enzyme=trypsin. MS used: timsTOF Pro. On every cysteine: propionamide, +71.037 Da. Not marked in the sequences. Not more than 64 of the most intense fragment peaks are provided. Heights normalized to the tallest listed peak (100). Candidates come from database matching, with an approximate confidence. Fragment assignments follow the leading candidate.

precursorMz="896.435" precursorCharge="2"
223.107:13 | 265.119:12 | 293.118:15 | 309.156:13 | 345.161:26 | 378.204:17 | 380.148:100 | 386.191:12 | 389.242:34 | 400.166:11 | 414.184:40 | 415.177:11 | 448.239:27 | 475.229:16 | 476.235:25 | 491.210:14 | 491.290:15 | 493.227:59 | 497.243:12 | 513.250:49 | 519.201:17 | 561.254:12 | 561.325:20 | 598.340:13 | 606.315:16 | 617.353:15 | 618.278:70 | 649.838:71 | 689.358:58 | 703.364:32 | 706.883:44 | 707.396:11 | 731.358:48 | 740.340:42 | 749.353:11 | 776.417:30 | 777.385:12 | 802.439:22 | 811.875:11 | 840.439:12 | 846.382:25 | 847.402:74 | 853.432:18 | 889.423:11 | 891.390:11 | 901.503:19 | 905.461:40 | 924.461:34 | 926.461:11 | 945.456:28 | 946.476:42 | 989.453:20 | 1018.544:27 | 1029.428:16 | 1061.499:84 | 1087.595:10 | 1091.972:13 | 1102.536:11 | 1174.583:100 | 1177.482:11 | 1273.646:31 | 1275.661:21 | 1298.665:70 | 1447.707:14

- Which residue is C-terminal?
  That is lysine (K).

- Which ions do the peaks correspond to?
  389.242: y3 +LEK
617.353: y5 +DI
847.402: y7 +DD
946.476: y8 +V
1061.499: y9 +D
1174.583: y10 +I
1273.646: y11 +V
1447.707: y12 +C
345.161: b3 +LGC
519.201: b4 +C
618.278: b5 +V
731.358: b6 +I
846.382: b7 +D
945.456: b8 +V
491.210: a4
703.364: a6
561.254: int. CCVI

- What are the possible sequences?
  LGCCVIDVDDDILEK - 99%

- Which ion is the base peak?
  For m/z 1174.583, the assignment is y10: the last 10 residues (IDVDDDILEK), charge 1+.

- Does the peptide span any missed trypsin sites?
  The peptide contains none.

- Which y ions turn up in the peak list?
  y3, y5, y7, y8, y9, y10, y11 and y12.